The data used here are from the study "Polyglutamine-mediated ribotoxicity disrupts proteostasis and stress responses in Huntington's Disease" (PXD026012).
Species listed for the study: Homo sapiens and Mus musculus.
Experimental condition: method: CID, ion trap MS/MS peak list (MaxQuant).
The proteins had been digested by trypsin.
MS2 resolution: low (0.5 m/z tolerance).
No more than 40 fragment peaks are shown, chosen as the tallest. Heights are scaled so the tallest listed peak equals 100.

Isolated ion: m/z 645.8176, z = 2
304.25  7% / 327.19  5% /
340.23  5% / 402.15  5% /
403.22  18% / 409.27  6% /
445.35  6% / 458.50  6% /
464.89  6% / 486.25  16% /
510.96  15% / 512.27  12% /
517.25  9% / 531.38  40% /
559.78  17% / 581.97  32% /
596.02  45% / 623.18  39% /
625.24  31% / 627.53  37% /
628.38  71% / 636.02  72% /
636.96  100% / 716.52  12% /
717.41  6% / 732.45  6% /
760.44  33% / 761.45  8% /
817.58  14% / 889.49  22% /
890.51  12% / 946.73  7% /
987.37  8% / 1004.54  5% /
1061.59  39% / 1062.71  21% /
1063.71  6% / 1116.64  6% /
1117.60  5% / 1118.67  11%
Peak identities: 636.96 -> prec-H2O^2+, 531.38 -> y4, 1061.59 -> y10, 760.44 -> y7, 581.97 -> y11^2+, 889.49 -> y8, 1062.71 -> y10 M+1, 403.22 -> y3, 890.51 -> y8 M+1, 761.45 -> y7 M+1, 304.25 -> y2, 445.35 -> y8^2+, 1116.64 -> b11, 1117.60 -> b11 M+1, 1004.54 -> y9, 402.15 -> b4
Assignment: [Carbamidomethyl]-ATGDETGAKVER (low, 55%); something unlisted (low, 45%)
Measured neutral mass: 1289.621 Da